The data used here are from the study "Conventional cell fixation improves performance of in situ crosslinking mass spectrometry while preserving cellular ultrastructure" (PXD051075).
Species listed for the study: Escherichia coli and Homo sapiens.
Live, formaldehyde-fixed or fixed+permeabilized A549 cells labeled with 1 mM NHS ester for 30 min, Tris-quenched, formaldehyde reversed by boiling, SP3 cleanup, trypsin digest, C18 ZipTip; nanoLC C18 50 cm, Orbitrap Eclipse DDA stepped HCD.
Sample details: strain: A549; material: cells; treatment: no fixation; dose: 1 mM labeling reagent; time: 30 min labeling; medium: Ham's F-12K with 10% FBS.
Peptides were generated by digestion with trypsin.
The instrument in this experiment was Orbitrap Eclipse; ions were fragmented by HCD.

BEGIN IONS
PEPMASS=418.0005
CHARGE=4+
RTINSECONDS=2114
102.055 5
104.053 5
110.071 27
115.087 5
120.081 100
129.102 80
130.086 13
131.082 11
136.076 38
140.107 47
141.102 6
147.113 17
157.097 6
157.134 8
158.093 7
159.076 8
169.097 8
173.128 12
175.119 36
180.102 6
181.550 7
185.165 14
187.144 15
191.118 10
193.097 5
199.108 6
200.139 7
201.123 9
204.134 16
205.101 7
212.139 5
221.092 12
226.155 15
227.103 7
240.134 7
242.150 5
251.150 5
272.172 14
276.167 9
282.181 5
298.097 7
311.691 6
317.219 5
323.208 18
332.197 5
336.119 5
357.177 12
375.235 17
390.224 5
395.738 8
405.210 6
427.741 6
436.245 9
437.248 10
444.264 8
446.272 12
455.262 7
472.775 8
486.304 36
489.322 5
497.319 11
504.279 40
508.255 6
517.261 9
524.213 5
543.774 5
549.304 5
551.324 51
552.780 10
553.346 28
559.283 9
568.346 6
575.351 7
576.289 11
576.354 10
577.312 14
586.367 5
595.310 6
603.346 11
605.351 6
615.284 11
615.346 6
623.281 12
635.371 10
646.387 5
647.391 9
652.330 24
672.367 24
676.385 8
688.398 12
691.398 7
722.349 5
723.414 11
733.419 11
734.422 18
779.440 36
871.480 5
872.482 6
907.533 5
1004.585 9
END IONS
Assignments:
* 175.119 = y1+ +R
* 272.172 = y2+ +P
* 553.346 = y4+ +PK(+56.03)
* 779.440 = y6+ +PE
* 390.224 = y6++
* 907.533 = y7+ +K
* 1004.585 = y8+ +P
* 551.324 = y9++ +P
* 635.371 = y11++ +PA
* 201.123 = b2+ +LS
* 568.346 = b6+
* 158.093 = y1-NH3+
* 647.391 = b7-H2O+
* 173.128 = a2+
* 102.055 = immonium E
Shortlist:
- LSAKPAPPKPEPK(+56.03)PR - 0.90
Modified residues: propionylation on K13
Chemical formula: C77H129N21O20
Theoretical neutral mass: 1667.9723 Da
Share of listed intensity explained: 19%